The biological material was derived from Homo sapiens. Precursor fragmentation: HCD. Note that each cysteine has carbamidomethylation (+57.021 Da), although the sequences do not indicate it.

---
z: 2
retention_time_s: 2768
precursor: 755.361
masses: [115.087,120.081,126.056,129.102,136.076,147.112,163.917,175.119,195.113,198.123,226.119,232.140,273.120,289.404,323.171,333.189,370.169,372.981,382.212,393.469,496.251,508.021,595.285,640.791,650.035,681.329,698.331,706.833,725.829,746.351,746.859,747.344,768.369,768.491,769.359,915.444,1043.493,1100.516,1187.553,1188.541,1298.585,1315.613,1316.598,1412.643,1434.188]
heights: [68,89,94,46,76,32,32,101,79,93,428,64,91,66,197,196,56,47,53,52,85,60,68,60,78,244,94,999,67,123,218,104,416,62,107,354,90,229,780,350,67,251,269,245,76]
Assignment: PPQSGQFSGQYGTR (confident)
PTMs: none
Explained intensity: 74%
Protein: BEN domain-containing protein 7 (BEND7, Q8N7W2)
Species: Homo sapiens
Neutral mass: 1508.707 Da
Order taken from the database: G9-Q10, G12-T13
Ions assigned: 175.12 = y1; 333.19 = y3; 496.25 = y4; 681.33 = y6; 768.37 = y7; 915.44 = y8; 1043.49 = y9; 1100.52 = y10; 1187.55 = y11; 1315.61 = y12; 1412.64 = y13; 706.83 = y13++; 195.11 = b2; 323.17 = b3; 595.29 = b6; 1298.59 = y12-NH3; 746.35 = parent-H2O++; 198.12 = internal-PQ-CO; 226.12 = internal-PQ; 273.12 = internal-QSG; 120.08 = immonium F; 136.08 = immonium Y; 746.86 = parent-H2O++ isotope